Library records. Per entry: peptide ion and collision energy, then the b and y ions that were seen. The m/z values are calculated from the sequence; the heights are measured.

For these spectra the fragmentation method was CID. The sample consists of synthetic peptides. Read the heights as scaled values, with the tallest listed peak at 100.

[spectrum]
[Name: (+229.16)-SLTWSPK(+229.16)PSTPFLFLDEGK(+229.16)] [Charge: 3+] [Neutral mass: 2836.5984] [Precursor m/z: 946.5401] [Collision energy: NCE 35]
#Product m/z	I(rel) [%]	label
317.202	6	b1+
376.276	12	y1+
430.286	15	b2+
433.297	33	y2+
469.263	2	y6++
531.334	25	b3+
562.340	63	y3+
599.339	2	y8++
629.882	67	b7++
647.866	6	y9++
677.367	35	y4+
678.408	11	b8++
698.390	4	y10++
717.413	24	b4+
721.924	22	b9++
741.906	9	y11++
772.448	61	b10++
790.451	39	y5+
804.445	49	b5+
820.974	5	b11++
894.508	52	b12++
901.498	6	b6+
951.050	16	b13++
969.061	8	y13++
1017.587	47	y14++
1024.585	39	b14++
1050.603	16	y7+
1061.103	26	y15++
1081.127	35	b15++
1138.640	100	b16++
1154.143	18	y16++
1197.672	6	y8+
1203.161	47	b17++
1204.667	25	y17++
1231.672	8	b18++
1258.756	19	b7+
1261.209	10	y18++
1294.724	73	y9+
1355.809	1	b8+
1395.772	8	y10+
1442.841	3	b9+
1482.804	5	y11+
1543.888	12	b10+
1579.857	55	y12+
1788.010	1	b12+
1901.094	1	b13+
1937.115	1	y13+

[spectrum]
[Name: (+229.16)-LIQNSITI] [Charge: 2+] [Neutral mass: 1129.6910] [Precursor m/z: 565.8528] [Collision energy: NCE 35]
#Product m/z	I(rel) [%]	label
233.150	50	y2+
343.254	1	b1+
346.234	2	y3+
433.266	1	y4+
456.338	3	b2+
584.397	3	b3+
675.367	2	y6+
698.440	2	b4+
785.472	5	b5+
788.451	1	y7+
898.556	100	b6+
999.604	2	b7+

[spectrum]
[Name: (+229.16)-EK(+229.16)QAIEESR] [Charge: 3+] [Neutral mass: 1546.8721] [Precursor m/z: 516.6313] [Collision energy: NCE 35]
#Product m/z	I(rel) [%]	label
175.119	5	y1+
262.151	42	y2+
359.213	5	b1+
391.194	6	y3+
416.712	1	y7++
422.768	5	b3++
458.287	17	b4++
579.350	36	b6++
595.341	5	y8++
633.320	2	y5+
643.871	100	b7++
687.387	15	b8++
704.357	2	y6+
832.416	1	y7+

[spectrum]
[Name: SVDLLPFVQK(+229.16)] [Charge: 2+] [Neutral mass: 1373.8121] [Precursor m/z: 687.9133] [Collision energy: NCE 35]
#Product m/z	I(rel) [%]	label
302.135	4	b3+
376.276	13	y1+
415.219	8	b4+
424.266	11	y5++
480.808	4	y6++
504.334	13	y2+
528.303	28	b5+
537.350	1	y7++
594.863	3	y8++
603.403	4	y3+
625.356	1	b6+
644.397	2	y9++
750.471	2	y4+
772.424	2	b7+
847.524	100	y5+
871.492	7	b8+
960.608	5	y6+
999.551	6	b9+

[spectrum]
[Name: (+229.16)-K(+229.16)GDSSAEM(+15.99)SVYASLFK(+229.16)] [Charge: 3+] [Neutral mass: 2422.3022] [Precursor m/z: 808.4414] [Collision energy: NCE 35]
#Product m/z	I(rel) [%]	label
376.276	23	y1+
380.242	32	b3++
467.274	4	b5++
502.792	6	b6++
523.344	85	y2+
567.314	30	b7++
587.428	4	b1+
636.428	32	y3+
640.831	28	b8++
644.450	4	b2+
684.347	57	b9++
710.373	4	y10++
723.460	77	y4+
733.882	100	b10++
745.892	2	y11++
759.477	13	b3+
789.408	11	y12++
794.497	49	y5+
815.413	34	b11++
850.932	92	b12++
894.448	47	b13++
918.948	9	y15++
933.541	4	b5+
950.990	34	b14++
957.561	92	y6+
1004.578	4	b6+
1024.524	23	b15++
1056.629	9	y7+
1133.620	21	b7+
1143.661	9	y8+
1290.697	2	y9+
1664.840	2	y13+

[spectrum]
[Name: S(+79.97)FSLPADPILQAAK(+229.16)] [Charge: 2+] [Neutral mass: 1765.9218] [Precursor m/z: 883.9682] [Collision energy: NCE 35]
#Product m/z	I(rel) [%]	label
315.074	5	b2+
376.276	19	y1+
402.106	5	b3+
447.313	8	y2+
485.318	5	y7++
515.190	4	b4+
518.350	15	y3+
542.832	2	y8++
612.243	3	b5+
626.877	100	y10++
646.409	12	y4+
683.280	27	b6+
726.935	6	y12++
759.493	18	y5+
798.307	19	b7+
800.469	3	y13++
969.629	41	y7+
1008.444	2	b9+
1084.656	9	y8+
1121.528	2	b10+
1155.693	2	y9+
1249.586	4	b11+
1252.746	56	y10+
1320.624	2	b12+
1365.830	2	y11+
1391.661	6	b13+

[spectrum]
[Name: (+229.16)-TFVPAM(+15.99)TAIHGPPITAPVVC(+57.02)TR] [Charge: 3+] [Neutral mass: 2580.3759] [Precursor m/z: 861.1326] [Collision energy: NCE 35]
#Product m/z	I(rel) [%]	label
478.286	1	b2+
577.355	7	b3+
605.834	9	y11++
634.334	1	y5+
657.858	8	b10++
686.368	16	b11++
702.874	21	y13++
731.387	3	y6+
734.895	1	b12++
745.445	2	b5+
759.417	1	y14++
783.421	2	b13++
794.935	2	y15++
802.424	3	y7+
839.963	100	b14++
845.459	5	y16++
890.487	1	b15++
892.480	1	b6+
903.472	2	y8+
926.005	1	b16++
1003.022	3	y19++
1064.565	2	b8+
1113.609	5	y10+
1126.090	1	y21++
1177.649	7	b9+
1204.139	1	b21++
1210.661	12	y11+
1267.683	11	y12+
1404.742	3	y13+
1565.835	2	b13+

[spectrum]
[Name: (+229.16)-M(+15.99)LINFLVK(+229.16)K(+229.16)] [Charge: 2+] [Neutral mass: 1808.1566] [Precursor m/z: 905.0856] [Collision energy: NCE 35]
#Product m/z	I(rel) [%]	label
376.276	100	y1+
377.206	29	b1+
473.347	8	y4++
490.290	25	b2+
546.881	8	y5++
603.374	37	b3+
603.902	14	y6++
660.444	10	y7++
716.986	22	y8++
717.417	58	b4+
733.534	81	y2+
832.602	59	y3+
864.485	93	b5+
945.686	36	y4+
977.569	24	b6+
1076.638	34	b7+
1092.755	20	y5+
1206.797	80	y6+
1319.881	29	y7+
1432.966	39	y8+
1433.896	51	b8+

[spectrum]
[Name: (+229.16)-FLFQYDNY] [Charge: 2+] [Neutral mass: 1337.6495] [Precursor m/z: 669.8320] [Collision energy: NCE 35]
#Product m/z	I(rel) [%]	label
296.124	12	y2+
377.239	6	b1+
411.151	9	y3+
490.323	25	b2+
574.214	25	y4+
637.391	39	b3+
702.273	9	y5+
765.450	100	b4+
849.341	7	y6+
928.513	35	b5+
962.425	2	y7+
1043.540	25	b6+
1157.583	11	b7+

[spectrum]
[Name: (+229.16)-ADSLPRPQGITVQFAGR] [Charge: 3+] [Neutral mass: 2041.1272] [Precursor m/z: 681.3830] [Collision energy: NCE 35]
#Product m/z	I(rel) [%]	label
301.207	10	b1+
303.178	2	y3+
416.234	76	b2+
435.256	3	b6++
450.246	8	y4+
474.767	3	y9++
483.782	2	b7++
503.266	22	b3+
538.796	6	y10++
547.811	3	b8++
578.305	13	y5+
616.350	41	b4+
632.864	19	b10++
665.373	8	y12++
713.899	17	y13++
732.922	16	b12++
770.441	13	y14++
778.421	22	y7+
796.952	44	b13++
813.957	100	y15++
869.504	5	b6+
870.486	29	b14++
871.471	27	y16++
891.505	6	y8+
906.004	32	b15++
934.515	46	b16++
948.526	19	y9+
1076.585	2	y10+
1173.637	32	y11+

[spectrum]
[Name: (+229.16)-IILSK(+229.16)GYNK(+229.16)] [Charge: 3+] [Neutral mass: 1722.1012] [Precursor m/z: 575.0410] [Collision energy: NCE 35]
#Product m/z	I(rel) [%]	label
188.642	2	y1++
343.254	25	b1+
376.276	9	y1+
456.338	21	b2+
490.319	9	y2+
507.360	15	b5++
534.334	10	y5++
535.871	8	b6++
577.850	5	y6++
617.402	12	b7++
634.392	24	y7++
653.382	6	y3+
656.454	4	b4+
674.424	17	b8++
690.934	100	y8++
710.403	17	y4+
1154.693	2	y6+